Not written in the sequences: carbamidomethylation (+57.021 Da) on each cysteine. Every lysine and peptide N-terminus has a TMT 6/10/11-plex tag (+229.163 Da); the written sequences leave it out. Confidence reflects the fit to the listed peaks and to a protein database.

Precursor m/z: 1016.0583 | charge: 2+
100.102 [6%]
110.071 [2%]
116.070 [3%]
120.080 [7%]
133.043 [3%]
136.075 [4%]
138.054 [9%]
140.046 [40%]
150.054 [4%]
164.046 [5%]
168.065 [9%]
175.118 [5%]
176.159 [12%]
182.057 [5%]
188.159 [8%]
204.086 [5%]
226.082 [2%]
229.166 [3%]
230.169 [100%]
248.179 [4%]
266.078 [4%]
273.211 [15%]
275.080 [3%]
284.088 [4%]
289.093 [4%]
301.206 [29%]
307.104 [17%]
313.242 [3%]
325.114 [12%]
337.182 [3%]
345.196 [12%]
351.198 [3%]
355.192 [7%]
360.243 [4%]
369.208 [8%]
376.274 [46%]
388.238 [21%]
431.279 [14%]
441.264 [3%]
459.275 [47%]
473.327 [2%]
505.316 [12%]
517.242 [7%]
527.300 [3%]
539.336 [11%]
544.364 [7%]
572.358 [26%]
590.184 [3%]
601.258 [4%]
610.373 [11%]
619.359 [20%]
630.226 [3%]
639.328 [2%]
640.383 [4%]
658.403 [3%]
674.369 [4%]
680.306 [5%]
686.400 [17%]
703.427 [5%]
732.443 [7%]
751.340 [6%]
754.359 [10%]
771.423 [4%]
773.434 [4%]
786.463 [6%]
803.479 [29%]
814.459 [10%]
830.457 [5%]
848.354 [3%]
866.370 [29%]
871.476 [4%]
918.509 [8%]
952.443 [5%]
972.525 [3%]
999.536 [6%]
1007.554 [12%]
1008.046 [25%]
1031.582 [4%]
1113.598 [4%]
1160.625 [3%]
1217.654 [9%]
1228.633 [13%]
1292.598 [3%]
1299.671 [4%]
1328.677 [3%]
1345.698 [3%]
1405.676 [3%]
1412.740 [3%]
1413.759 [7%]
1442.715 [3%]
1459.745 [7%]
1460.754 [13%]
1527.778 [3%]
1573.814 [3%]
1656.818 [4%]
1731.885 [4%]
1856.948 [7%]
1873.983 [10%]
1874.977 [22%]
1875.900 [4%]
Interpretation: ASAINQGELDALNEK 99%
Elemental formula: C81[13C]8H149N21[15N]2O30; Calculated mass: 2030.1050 Da; Error: -1.4 ppm; Intensity explained: 51%; Cleavages seen: 14 of 14; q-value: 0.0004; Protein match: Uncharacterized protein (NEMVEDRAFT_v1g215617, A7SPX5); Protein positions: 1378-1392; Order not shown by the fragments: none
Fragment matches: y1 376.274 | y2 505.316 | y3 619.359 | y4 732.443 | y5 803.479 | y6 918.509 | y7 1031.582 | y8 1160.625 | y9 1217.654 | y10 1345.698 | y11 1459.745 | b1 301.206 | b2 388.238 | b3 459.275 | b4 572.358 | b5 686.400 | b6 814.459 | b7 871.476 | b9 1113.598 | b10 1228.633 | b11 1299.671 | b12 1412.740 | y10-NH3 1328.677 | y11-NH3 1442.715 | b3-H2O 441.264 | a1 273.211 | a2 360.243 | a3 431.279 | a4 544.364 | a5 658.403 | a6 786.463 | tag ion 230.169

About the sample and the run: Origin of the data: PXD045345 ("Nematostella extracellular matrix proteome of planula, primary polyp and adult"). The sample under study is from Nematostella vectensis. Sample details: material: decellularized mesoglea (extracellular matrix). The digesting enzyme was trypsin. These spectra were measured on Q Exactive.